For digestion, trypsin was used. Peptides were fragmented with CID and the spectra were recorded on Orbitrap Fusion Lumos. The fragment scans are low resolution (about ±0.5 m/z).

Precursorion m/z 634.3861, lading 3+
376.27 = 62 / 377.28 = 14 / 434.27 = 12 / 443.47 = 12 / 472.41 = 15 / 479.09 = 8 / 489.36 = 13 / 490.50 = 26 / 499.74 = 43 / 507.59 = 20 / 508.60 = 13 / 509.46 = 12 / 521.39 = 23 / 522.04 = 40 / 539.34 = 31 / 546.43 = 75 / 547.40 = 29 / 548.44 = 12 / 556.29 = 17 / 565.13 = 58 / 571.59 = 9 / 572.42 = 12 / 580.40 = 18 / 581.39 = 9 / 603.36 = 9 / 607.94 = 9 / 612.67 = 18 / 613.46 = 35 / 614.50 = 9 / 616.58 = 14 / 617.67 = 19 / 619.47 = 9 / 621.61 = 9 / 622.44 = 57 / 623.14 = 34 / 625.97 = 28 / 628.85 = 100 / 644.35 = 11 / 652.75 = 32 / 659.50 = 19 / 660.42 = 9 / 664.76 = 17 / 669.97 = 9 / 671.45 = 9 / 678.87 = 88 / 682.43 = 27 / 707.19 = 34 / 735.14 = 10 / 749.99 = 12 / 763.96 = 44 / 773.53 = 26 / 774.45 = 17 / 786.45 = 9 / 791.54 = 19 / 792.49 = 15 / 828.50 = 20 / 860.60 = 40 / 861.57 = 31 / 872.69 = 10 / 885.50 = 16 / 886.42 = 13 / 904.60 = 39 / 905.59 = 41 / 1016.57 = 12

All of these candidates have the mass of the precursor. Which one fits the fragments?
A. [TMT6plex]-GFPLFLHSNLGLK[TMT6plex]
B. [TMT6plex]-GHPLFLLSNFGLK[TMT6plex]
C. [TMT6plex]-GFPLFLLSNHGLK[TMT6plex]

Option A. A count of matched b and y ions gives 17 for A, 7 for B and 11 for C.

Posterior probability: 99%
Peaks accounted for:
y1 376.27
y2 489.36
y3 546.43
y4 659.50
y5 773.53
y6 860.60
y7 2+ 499.74
y12 3+ 539.34
b2 434.27
b4 644.35
b5 791.54
b6 904.60
b7 2+ 521.39
b8 2+ 565.13
b10 2+ 678.87
b11 2+ 707.19
y2-NH3 472.41
y1 isotope 377.28
y3 isotope 547.40
y4 isotope 660.42